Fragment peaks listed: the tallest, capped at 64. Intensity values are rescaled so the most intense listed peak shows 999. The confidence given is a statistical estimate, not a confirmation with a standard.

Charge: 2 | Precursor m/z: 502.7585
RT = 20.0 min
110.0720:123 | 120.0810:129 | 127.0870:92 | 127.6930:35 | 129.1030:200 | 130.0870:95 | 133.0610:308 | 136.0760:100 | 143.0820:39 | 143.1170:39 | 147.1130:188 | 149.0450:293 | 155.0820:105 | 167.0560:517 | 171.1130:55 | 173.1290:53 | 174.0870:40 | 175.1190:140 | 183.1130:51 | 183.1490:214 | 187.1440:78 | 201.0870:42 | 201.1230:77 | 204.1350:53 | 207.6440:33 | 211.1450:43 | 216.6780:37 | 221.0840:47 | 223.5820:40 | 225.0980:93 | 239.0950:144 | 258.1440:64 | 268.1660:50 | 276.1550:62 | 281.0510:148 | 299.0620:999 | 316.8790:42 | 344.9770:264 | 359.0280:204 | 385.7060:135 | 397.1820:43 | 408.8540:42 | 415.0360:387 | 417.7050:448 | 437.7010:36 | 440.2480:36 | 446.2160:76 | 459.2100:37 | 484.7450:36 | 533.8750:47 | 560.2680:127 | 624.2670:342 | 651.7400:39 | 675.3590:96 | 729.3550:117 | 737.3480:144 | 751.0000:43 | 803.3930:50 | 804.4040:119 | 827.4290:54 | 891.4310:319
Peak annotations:
147.1130,y(1)
204.1350,y(2)
624.2670,y(6)
737.3480,y(7)
417.7050,y(8)++
891.4310,y(9)
446.2160,y(9)++
171.1130,b(2)
268.1660,b(3)
129.1030,y(1)-H2O
130.0870,y(1)-NH3
560.2680,y(6)-CH4SO
385.7060,y(8)-CH4SO++
827.4290,y(9)-CH4SO
437.7010,y(9)-NH3++
143.1170,a(2)
Leading candidate: IGPIGM(ox)SEGK
Confidence in the match: 99%
Modifications: oxidation on M6 | Chemical formula: C42H73N11O15S | Theoretical neutral mass: 1003.5008 Da | Precursor error: +1.6 ppm | Matched intensity: 29% | Bonds covered: 6 of 9 | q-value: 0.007 | Species: Mycobacterium tuberculosis | Observed mass: 1003.502 Da | Residues the ladder does not order: G5-E8

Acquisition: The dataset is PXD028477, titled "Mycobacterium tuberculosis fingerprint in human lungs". Species listed for the study: Homo sapiens and Mycobacterium tuberculosis H37Rv. Enzyme: trypsin. The instrument in this experiment was Q Exactive HF-X.